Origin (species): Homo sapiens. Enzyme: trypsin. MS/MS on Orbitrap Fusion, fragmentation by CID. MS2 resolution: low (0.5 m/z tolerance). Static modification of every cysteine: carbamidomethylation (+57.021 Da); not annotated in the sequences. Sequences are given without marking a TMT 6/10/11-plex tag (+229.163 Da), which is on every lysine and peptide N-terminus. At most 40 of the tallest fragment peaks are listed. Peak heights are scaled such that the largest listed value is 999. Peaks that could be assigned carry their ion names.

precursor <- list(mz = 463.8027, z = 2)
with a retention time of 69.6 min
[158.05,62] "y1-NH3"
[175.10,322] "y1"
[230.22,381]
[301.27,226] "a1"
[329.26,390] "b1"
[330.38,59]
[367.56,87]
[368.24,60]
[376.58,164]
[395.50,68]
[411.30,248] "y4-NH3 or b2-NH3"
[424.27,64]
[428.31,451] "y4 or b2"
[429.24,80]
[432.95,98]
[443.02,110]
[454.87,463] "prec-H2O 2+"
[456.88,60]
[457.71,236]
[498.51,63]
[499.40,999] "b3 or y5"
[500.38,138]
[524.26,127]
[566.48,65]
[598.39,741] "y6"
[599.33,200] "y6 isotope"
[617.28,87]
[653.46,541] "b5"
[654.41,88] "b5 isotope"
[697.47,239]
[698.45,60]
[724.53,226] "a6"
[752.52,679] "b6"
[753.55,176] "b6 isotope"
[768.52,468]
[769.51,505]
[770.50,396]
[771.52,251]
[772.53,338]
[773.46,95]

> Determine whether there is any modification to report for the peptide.
No, none to report.

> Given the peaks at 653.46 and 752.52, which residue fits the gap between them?
The match is valine (V): gap 99.06, residue mass 99.07.

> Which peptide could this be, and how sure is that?
VVAPGVR
Match probability: 95%

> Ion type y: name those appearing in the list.
y1 and y6.

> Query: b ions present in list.
b1, b5 and b6.

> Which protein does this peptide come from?
Pecanex-like protein 3 (PCNX3, Q9H6A9), residues 1638 to 1644.